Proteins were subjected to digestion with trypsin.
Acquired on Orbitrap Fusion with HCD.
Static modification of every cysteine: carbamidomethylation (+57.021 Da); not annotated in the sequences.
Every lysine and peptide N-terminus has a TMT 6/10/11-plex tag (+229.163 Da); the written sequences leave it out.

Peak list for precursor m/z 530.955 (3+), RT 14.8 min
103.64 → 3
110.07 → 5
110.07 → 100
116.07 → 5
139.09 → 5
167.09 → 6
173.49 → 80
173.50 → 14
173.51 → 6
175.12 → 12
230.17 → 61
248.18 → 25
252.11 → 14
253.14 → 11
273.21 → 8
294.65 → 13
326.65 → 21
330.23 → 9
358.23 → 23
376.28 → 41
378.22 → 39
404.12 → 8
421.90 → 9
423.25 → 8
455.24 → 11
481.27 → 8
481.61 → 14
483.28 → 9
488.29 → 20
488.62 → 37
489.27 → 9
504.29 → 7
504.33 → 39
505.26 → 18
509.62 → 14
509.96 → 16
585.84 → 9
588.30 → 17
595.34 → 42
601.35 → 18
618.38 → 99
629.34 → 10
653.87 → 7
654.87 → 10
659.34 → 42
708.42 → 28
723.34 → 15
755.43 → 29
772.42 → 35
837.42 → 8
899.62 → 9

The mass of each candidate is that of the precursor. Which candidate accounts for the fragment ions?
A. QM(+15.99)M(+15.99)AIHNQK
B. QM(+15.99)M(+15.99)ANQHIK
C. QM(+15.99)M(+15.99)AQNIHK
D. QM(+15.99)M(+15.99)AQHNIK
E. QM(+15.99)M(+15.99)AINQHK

A = QM(+15.99)M(+15.99)AIHNQK. The number of matched b and y ions is 8 for A, 4 for B, 4 for C, 4 for D and 6 for E.

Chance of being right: 0.99
Annotation:
| m/z | ion |
|---|---|
| 110.07 | Imm-H |
| 230.17 | whole tag |
| 330.23 | a1 |
| 358.23 | b1 |
| 376.28 | y1 |
| 378.22 | y4^2 |
| 504.33 | y2 |
| 505.26 | b2 |
| 509.62 | precursor-CH4SO^3 |
| 509.96 | precursor-CH4SO^3+i |
| 588.30 | b3-CH4SO |
| 601.35 | y3-NH3 |
| 618.38 | y3 |
| 659.34 | b4-CH4SO |
| 723.34 | b4 |
| 755.43 | y4 |
| 772.42 | b5-CH4SO |